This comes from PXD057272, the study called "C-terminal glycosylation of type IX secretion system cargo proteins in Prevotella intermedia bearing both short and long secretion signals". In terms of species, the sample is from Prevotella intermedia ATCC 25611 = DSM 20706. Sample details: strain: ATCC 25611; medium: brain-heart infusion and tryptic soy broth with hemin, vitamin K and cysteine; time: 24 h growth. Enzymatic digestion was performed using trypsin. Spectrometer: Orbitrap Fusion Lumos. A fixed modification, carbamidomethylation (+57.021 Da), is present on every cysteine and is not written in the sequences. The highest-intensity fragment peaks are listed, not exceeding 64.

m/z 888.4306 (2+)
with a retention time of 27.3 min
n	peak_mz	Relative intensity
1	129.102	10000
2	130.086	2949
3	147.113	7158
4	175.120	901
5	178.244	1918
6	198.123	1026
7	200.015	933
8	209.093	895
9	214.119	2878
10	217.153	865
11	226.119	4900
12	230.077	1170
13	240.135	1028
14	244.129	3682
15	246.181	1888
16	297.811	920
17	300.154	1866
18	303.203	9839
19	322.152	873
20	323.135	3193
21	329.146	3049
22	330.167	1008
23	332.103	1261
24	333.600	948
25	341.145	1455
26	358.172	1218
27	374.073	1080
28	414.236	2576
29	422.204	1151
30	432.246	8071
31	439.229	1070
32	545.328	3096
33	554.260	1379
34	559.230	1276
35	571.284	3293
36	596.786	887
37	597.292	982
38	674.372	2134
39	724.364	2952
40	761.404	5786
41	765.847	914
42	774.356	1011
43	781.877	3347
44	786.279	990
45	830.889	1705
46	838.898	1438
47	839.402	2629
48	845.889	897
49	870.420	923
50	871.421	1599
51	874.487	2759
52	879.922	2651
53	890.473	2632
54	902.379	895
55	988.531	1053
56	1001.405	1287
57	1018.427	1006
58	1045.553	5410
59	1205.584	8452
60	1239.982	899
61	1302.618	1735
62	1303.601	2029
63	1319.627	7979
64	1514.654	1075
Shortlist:
  VNDKNCGNLSEIEGVK (confidence 0.99)
PTMs: only the fixed ones
Mass error: -3.0 ppm
Intensity explained: 73%
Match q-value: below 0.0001
Neutral mass: 1774.847 Da
Identified fragments: 147.113 -> y(1); 246.181 -> y(2); 303.203 -> y(3); 432.246 -> y(4); 545.328 -> y(5); 674.372 -> y(6); 761.404 -> y(7); 874.487 -> y(8); 988.531 -> y(9); 1045.553 -> y(10); 1205.584 -> y(11); 1319.627 -> y(12); 724.364 -> y(13)^2; 781.877 -> y(14)^2; 838.898 -> y(15)^2; 214.119 -> b(2); 329.146 -> b(3); 571.284 -> b(5); 902.379 -> b(8); 765.847 -> b(14)^2; 129.102 -> y(1)-18; 130.086 -> y(1)-17; 414.236 -> y(4)-18; 439.229 -> b(4)-18; 554.260 -> b(5)-17; 879.922 -> precursor-17^2; 230.077 -> ND internal; 244.129 -> DK internal; 300.154 -> IEG internal; 330.167 -> LSE internal; 332.103 -> NCG internal; 358.172 -> NDK internal; 839.402 -> y(15)^2 M+1